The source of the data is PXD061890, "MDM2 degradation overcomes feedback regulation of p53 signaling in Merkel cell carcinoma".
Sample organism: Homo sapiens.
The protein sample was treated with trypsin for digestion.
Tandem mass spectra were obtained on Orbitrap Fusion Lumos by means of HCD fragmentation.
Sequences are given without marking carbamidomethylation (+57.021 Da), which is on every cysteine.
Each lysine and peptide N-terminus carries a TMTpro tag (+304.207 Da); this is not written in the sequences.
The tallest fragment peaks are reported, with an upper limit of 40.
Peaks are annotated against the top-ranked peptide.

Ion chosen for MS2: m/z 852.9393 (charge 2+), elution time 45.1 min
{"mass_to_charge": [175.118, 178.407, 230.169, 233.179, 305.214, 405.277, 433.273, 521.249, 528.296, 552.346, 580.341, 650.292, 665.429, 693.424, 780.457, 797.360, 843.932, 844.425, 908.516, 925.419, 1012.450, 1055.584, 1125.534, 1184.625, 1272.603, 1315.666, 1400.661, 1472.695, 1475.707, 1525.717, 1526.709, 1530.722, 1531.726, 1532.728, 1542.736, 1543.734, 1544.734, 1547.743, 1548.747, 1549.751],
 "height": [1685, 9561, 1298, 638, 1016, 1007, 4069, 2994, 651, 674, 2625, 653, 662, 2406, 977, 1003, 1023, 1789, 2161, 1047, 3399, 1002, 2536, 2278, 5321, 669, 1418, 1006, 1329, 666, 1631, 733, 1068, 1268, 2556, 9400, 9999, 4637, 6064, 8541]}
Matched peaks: 1272.60: y10; 433.27: b1; 1012.45: y8; 521.25: y4; 580.34: b2; 1125.53: y9; 693.42: b3; 1184.63: b7; 908.52: b5; 844.43: precursor-NH3^2; 175.12: y1; 925.42: y7; 843.93: precursor-H2O^2; 305.21: whole tag; 405.28: a1; 797.36: y6; 1055.58: b6; 780.46: b4; 552.35: a2; 1315.67: b8; 665.43: a3; 650.29: y5
Best match: QFLSQFEMQSR [99%]
Modifications: only the fixed ones
Elemental formula: C69[13C]7H118N18[15N]2O22S
Calculated mass: 1703.8626 Da
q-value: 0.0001
Protein match: Cleavage and polyadenylation specificity factor subunit 6 (CPSF6, Q16630)
Precursor neutral mass: 1703.864 Da
Stretches of unproven order: Q9-S10